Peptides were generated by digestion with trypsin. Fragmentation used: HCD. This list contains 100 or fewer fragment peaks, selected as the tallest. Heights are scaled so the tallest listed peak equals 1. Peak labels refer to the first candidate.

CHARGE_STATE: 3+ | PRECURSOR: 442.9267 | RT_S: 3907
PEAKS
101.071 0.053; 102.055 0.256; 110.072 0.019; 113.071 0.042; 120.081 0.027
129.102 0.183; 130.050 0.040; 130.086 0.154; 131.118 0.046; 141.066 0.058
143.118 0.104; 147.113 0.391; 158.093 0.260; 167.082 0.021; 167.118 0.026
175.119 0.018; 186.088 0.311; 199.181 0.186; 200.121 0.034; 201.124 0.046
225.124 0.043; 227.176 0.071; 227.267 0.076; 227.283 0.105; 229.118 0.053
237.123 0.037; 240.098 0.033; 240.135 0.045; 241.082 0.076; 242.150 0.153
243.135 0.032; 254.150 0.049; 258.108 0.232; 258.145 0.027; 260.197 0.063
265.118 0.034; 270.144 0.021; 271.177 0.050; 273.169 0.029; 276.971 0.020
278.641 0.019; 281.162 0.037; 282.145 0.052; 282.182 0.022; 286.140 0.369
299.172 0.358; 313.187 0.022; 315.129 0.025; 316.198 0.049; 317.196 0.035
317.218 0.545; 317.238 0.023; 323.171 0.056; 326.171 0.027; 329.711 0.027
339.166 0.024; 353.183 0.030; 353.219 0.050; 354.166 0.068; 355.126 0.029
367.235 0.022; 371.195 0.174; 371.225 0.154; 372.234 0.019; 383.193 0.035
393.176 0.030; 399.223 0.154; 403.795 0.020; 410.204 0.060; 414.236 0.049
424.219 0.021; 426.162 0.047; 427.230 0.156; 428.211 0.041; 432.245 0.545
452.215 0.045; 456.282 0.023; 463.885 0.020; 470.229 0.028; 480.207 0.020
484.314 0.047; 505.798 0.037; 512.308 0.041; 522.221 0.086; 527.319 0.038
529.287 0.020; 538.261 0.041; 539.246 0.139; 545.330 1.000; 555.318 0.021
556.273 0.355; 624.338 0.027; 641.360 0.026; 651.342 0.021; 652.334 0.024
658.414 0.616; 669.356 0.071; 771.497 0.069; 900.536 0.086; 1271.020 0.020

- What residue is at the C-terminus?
  It is lysine (K).

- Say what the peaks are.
  101.07	imm(Q)
102.06	imm(E)
129.10	y1-18
130.09	y1-17
147.11	y1
158.09	a2
186.09	b2
199.18	int(LI-28)
201.12	int(ID-28)
225.12	int(EL-18)
227.18	int(LI)
229.12	int(ID)
240.10	int(QE-18)
242.15	int(LQ)
243.14	int(EL)
258.11	int(QE)
260.20	y2
271.18	a3
273.17	y5^2
281.16	b3-18
282.15	b3-17
286.14	int(IDG)
299.17	b3
313.19	int(ALQ)
317.22	y3
329.71	y6^2
353.18	int(LQE-18)
371.20	int(LQE)
399.22	int(IIDG)
410.20	b4-17
414.24	y4-18
427.23	b4
432.25	y4
505.80	y9-18^2
527.32	y5-18
538.26	b5-18
539.25	b5-17
545.33	y5
556.27	b5
641.36	a6
651.34	b6-18
652.33	b6-17
658.41	y6
669.36	b6
771.50	y7
900.54	y8

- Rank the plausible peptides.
  1. NALQELIIDGIK	99%

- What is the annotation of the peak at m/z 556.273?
  That peak, m/z 556.273, is b5: the first 5 residues (NALQE), charge 1+.